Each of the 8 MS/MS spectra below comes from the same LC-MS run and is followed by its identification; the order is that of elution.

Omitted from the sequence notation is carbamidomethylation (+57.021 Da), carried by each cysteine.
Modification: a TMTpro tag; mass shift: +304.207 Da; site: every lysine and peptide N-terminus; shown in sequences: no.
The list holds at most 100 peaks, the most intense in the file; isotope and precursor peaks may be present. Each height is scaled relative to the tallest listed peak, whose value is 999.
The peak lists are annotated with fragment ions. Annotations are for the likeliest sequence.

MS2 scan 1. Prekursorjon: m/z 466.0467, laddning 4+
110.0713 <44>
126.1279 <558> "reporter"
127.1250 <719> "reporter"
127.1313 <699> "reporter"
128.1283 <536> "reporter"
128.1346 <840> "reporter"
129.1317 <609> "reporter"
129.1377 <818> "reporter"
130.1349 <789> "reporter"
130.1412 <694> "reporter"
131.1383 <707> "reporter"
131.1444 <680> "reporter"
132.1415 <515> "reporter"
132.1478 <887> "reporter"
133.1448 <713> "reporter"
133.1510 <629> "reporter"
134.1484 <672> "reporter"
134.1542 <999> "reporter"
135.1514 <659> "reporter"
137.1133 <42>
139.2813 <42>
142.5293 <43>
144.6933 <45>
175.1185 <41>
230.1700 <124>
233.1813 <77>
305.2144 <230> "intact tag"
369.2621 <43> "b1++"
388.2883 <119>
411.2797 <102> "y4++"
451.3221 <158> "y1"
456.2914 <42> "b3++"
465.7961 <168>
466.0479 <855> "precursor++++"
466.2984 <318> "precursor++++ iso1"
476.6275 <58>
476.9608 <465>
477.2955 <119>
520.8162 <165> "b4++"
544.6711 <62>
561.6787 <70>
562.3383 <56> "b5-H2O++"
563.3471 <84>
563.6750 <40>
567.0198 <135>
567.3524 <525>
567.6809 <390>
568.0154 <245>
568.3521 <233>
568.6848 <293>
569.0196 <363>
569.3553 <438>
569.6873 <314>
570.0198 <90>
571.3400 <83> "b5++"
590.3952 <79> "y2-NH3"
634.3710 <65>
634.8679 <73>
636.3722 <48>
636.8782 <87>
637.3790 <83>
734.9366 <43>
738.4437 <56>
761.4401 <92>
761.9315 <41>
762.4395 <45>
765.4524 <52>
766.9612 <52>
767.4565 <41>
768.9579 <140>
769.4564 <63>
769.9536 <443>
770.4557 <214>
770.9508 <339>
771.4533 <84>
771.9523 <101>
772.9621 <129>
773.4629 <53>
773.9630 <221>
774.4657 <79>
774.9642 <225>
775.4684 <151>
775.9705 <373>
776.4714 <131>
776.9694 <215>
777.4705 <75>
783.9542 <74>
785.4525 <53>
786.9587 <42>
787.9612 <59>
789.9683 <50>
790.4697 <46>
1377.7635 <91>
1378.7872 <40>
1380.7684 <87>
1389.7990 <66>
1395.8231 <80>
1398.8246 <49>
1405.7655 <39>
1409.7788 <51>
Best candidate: KSSETLRK, probability 90%

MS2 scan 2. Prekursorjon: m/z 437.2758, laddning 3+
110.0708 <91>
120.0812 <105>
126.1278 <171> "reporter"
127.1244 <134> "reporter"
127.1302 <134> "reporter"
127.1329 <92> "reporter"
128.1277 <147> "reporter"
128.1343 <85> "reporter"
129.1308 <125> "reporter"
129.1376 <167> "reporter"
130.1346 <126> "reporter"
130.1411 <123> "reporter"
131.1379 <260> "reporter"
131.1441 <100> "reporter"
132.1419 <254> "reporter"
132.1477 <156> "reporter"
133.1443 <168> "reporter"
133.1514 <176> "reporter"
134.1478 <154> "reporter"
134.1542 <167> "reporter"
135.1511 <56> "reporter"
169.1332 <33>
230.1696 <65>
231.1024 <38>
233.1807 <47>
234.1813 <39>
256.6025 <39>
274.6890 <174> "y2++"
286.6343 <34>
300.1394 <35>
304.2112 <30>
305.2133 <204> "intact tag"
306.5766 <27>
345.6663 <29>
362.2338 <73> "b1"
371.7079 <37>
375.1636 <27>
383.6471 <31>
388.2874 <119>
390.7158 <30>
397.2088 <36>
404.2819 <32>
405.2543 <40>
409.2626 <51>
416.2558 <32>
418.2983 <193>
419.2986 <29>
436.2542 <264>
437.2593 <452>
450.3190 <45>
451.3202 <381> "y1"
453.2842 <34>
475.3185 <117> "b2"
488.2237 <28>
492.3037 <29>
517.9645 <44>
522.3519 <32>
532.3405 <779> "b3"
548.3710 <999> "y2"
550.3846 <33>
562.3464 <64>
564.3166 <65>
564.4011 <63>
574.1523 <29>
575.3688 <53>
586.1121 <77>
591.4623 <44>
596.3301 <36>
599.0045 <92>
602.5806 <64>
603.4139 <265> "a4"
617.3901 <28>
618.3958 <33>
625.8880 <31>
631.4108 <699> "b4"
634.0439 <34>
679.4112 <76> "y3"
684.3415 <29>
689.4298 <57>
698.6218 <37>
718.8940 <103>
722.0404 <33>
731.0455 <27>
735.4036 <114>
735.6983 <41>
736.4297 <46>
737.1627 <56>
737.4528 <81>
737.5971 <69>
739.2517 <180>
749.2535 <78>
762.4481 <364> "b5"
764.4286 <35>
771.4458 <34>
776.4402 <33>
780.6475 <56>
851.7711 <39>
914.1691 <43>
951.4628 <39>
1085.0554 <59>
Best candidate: GLGVMPK, probability 85%; or GIGVMPK, probability 10%
I/L variants: identical fragment masses.

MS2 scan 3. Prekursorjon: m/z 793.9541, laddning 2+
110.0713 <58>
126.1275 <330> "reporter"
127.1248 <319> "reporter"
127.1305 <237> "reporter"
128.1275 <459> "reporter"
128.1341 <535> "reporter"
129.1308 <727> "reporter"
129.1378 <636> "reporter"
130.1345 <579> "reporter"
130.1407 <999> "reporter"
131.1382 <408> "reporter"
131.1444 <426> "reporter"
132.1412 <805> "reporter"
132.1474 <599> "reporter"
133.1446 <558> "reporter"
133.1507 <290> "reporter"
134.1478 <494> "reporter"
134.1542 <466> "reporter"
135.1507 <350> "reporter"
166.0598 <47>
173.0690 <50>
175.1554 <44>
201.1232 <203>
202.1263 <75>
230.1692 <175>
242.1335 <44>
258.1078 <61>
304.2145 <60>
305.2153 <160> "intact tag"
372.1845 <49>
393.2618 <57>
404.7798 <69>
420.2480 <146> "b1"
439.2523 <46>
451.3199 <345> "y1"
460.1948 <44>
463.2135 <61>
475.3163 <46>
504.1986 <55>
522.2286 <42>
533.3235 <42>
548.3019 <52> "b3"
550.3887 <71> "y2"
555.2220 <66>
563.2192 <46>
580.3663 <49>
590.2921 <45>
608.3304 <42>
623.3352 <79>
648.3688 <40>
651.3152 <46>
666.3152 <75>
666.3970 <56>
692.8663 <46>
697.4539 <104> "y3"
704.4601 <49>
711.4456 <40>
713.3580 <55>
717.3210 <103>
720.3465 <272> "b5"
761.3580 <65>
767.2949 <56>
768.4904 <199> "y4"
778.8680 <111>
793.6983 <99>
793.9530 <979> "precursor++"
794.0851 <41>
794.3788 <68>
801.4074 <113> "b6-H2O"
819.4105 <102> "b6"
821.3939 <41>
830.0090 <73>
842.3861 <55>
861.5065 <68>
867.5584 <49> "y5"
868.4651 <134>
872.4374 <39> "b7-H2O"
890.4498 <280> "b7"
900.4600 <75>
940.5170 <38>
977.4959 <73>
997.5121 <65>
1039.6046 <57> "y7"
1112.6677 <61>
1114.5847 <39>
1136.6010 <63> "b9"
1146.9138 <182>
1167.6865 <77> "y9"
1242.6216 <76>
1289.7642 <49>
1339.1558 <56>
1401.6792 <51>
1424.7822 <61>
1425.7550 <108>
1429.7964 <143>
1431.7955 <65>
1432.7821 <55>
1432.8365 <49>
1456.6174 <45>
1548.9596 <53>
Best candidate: DGAGDVAFVK, probability 99%

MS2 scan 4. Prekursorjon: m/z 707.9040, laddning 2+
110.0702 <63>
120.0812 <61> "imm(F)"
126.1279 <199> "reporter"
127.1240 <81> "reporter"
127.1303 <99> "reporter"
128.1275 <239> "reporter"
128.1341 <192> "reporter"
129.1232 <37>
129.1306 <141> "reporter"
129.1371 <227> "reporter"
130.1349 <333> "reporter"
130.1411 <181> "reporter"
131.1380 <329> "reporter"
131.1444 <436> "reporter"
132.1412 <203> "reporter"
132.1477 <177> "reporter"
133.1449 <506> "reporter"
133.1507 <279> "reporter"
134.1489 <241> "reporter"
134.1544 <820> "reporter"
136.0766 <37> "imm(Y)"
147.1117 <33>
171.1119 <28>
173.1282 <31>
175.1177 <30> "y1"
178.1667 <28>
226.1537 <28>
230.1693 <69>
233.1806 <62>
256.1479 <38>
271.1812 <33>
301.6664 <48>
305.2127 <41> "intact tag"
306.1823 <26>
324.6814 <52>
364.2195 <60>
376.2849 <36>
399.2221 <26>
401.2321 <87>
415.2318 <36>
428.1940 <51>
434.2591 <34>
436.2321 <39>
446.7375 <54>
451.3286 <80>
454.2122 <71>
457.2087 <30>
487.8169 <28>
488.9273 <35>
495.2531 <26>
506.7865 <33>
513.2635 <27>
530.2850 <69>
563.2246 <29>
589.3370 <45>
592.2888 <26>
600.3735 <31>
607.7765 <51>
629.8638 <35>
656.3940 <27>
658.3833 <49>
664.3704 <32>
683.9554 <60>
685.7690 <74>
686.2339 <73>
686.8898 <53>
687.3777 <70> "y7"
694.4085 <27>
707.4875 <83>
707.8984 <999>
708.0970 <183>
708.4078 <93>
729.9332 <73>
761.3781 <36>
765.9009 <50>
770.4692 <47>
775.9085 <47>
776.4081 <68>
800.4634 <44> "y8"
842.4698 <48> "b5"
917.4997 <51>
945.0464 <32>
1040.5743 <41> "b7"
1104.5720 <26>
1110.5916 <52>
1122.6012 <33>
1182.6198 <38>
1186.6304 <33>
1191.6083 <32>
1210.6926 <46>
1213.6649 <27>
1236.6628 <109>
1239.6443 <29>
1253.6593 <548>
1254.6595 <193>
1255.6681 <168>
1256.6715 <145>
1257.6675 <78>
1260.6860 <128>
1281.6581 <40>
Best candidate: FYLGGPTSIR, probability 90%

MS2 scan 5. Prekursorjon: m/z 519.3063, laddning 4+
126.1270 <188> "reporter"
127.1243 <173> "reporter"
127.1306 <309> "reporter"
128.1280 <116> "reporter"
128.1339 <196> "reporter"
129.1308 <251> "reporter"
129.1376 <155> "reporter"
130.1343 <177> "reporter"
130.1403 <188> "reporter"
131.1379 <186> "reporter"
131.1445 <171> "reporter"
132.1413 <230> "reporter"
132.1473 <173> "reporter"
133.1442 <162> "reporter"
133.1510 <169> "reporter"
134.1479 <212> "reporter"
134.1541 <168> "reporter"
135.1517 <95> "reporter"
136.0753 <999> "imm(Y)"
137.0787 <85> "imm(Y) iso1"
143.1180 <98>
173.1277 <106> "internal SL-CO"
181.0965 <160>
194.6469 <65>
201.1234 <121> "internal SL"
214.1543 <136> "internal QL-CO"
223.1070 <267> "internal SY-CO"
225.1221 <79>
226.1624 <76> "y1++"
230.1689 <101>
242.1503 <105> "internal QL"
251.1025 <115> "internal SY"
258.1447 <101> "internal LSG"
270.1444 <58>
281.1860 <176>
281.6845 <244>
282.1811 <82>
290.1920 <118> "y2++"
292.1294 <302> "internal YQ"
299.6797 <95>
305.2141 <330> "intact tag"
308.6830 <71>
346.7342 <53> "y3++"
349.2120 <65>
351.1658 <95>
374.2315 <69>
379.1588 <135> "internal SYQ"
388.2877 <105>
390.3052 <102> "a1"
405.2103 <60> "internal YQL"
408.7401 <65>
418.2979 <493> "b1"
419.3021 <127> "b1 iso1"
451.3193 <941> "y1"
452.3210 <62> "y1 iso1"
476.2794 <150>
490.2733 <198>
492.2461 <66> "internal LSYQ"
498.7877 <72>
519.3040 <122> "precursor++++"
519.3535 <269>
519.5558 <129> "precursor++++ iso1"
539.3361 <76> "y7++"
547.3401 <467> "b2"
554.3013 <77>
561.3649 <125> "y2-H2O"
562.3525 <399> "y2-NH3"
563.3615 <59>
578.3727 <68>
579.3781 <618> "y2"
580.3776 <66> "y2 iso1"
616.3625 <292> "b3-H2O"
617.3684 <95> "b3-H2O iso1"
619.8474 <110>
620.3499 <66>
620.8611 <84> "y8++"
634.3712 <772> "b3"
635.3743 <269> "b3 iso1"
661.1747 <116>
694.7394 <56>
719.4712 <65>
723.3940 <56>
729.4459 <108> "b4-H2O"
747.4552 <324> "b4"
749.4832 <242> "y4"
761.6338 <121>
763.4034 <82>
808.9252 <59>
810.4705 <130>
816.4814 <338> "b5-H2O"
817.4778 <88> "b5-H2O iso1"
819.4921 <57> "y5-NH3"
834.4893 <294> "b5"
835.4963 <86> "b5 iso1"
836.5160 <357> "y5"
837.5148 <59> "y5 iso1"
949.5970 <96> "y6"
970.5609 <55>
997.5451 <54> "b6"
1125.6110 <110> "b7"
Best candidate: LESLSYQLSGLQK, probability 99%

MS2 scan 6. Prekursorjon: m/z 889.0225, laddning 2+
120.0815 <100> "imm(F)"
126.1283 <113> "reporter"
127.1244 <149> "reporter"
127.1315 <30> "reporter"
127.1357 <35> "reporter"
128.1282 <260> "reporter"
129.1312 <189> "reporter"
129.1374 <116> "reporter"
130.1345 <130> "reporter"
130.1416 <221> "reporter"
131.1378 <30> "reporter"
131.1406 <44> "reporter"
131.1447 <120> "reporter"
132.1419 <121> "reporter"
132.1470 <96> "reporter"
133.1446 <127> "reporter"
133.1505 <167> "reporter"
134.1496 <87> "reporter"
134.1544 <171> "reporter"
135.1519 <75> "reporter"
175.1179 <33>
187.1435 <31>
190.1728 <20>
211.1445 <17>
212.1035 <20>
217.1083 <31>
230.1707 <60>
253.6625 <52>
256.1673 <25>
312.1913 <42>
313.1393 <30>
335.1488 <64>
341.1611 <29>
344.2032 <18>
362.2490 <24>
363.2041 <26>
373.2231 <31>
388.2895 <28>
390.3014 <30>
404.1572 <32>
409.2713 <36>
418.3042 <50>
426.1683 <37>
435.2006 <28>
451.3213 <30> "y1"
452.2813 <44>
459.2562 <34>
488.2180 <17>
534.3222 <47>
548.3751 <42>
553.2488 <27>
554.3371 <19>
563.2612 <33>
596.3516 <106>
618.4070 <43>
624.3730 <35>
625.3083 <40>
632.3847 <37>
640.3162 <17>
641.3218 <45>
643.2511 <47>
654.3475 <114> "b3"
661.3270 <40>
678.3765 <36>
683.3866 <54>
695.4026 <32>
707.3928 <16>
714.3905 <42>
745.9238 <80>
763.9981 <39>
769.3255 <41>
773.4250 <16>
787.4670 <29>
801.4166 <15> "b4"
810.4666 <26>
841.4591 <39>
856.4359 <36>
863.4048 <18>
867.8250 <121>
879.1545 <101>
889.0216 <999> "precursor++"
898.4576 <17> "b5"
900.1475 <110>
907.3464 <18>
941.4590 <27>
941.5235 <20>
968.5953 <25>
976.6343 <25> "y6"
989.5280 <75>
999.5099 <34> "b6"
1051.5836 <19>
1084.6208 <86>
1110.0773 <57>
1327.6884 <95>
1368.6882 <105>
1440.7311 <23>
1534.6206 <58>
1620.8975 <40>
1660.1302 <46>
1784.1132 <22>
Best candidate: SFDFPTLITK, probability 90%

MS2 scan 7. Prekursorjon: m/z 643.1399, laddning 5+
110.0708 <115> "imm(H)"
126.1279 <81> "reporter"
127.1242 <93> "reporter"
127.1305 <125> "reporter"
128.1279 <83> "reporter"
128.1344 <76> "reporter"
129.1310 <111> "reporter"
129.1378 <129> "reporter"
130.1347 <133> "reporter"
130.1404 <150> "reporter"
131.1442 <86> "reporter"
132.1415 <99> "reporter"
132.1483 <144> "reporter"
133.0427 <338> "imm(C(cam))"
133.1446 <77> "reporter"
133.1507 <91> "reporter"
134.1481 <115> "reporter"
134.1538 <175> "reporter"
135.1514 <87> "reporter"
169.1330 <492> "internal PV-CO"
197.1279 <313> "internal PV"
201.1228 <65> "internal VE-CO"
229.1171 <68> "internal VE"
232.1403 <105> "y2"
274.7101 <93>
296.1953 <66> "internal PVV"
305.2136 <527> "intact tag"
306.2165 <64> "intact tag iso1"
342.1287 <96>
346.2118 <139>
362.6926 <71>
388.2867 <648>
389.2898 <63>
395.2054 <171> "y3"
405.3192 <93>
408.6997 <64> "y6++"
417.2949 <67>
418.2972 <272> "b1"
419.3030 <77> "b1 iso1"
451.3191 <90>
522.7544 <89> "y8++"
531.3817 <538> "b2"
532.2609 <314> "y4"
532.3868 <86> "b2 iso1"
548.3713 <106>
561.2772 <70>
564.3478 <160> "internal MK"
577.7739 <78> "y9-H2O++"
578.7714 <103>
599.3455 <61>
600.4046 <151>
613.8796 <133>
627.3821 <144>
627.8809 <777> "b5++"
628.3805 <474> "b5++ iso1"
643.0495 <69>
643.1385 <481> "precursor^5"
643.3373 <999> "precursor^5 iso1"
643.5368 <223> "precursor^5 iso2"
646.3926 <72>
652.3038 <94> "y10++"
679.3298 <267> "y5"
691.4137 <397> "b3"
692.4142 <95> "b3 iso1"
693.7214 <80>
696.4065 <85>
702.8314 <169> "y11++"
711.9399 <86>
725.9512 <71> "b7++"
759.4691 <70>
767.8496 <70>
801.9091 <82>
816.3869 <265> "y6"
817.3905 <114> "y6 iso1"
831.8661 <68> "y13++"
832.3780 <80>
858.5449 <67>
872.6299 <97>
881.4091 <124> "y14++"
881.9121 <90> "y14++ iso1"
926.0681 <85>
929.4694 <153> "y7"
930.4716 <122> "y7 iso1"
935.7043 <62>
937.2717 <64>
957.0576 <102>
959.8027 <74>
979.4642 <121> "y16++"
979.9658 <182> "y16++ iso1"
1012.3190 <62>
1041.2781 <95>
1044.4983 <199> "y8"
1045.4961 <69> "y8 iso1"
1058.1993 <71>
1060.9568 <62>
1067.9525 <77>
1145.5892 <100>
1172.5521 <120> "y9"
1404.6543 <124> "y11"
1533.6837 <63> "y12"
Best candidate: LLCMKPVVEETMQDIHFHYGR, probability 99%

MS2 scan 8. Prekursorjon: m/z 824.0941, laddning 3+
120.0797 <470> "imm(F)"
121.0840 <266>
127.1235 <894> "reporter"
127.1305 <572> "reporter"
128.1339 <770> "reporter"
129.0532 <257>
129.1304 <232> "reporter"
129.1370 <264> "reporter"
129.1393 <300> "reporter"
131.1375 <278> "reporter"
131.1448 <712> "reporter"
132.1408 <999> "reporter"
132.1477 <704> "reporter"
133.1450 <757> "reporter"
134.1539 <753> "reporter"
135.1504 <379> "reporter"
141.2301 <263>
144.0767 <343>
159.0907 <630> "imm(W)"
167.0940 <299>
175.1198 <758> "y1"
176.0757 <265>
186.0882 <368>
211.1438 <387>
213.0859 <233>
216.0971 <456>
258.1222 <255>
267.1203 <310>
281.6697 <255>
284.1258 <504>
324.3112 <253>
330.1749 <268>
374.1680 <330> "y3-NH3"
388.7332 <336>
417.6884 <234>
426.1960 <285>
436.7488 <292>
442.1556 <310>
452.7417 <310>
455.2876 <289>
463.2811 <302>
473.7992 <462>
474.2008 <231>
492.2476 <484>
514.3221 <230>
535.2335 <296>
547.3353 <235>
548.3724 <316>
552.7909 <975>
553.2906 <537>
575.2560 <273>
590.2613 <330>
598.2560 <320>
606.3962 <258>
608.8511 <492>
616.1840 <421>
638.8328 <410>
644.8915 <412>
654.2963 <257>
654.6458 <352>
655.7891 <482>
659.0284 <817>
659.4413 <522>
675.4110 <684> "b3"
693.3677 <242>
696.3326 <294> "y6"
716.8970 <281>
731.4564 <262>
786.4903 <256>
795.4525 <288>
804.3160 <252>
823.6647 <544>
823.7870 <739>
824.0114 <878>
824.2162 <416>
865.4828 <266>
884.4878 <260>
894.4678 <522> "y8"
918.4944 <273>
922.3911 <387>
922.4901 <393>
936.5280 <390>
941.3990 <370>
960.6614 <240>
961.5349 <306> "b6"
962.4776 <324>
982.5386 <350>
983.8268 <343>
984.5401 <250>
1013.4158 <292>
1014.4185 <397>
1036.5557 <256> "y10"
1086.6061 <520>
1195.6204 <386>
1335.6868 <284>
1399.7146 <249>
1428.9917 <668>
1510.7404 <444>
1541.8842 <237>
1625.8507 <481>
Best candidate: AWITNAWEASAAVVFASTDR, probability 90%

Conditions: The sample under study is from Homo sapiens. The sample: run type: fraction series; material: spinal cord tissue; extract: high-pH reversed-phase peptide fraction; fraction: 24. Enzymatic digestion was performed using trypsin. Precursors were fragmented using HCD; instrument: Orbitrap Astral.